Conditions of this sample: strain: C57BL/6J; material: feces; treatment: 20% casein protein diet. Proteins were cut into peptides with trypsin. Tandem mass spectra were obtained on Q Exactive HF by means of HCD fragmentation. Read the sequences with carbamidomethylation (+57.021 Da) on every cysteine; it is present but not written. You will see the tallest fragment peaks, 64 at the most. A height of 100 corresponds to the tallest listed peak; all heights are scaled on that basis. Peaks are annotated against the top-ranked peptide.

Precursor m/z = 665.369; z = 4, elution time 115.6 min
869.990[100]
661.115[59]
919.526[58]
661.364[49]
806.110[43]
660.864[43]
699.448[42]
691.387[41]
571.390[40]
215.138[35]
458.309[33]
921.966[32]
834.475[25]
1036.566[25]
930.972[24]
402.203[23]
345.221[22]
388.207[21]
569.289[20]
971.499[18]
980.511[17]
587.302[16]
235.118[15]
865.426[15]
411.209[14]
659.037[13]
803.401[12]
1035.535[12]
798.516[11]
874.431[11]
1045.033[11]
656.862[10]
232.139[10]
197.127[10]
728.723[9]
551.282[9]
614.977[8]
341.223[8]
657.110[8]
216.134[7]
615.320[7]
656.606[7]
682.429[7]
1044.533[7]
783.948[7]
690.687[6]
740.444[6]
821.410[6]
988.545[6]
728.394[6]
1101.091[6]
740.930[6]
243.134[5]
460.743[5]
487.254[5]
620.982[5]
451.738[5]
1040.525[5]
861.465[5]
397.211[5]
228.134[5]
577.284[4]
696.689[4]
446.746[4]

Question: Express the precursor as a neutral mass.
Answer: 2657.447 Da, where the mass equals 4 times (m/z − 1.00728).

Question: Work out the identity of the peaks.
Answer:
232.139: y(2) +GR
345.221: y(3) +L
458.309: y(4) +L
571.390: y(5) +L
699.448: y(6) +Q
798.516: y(7) +V
783.948: y(14)++
834.475: y(15)++ +T
869.990: y(16)++ +A
919.526: y(17)++ +V
659.037: y(18)+++ +H
1036.566: y(19)++ +P
691.387: y(19)+++
806.110: y(22)+++ +SKE
243.134: b(2) +EL
587.302: b(5) +SKE
821.410: b(7) +PH
411.209: b(7)++
460.743: b(8)++ +V
874.431: b(16)++
930.972: b(17)++ +L
620.982: b(17)+++
980.511: b(18)++ +V
1044.533: b(19)++ +Q
696.689: b(19)+++
682.429: y(6)-NH3
569.289: b(5)-H2O
803.401: b(7)-H2O
402.203: b(7)-H2O++
451.738: b(8)-H2O++
487.254: b(9)-H2O++
865.426: b(16)-H2O++
921.966: b(17)-H2O++
971.499: b(18)-H2O++
1035.535: b(19)-H2O++
215.138: a(2)
660.864: p-H2O++++
661.115: p-NH3++++
216.134: SK internal
228.134: VQ internal
235.118: PH internal
661.364: p-NH3++++ 13C
1045.033: b(19)++ 13C

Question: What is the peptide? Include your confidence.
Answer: ELSKEPHVATSPRDEALVQLLLGR (99%)

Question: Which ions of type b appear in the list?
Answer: b2, b5, b7, b8, b16, b17, b18 and b19.

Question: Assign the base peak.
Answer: The peak at m/z 869.990 is the ion y(16)++, which here means the last 16 residues (ATSPRDEALVQLLLGR), charge 2+.

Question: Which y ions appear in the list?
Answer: y2, y3, y4, y5, y6, y7, y14, y15, y16, y17, y18, y19 and y22.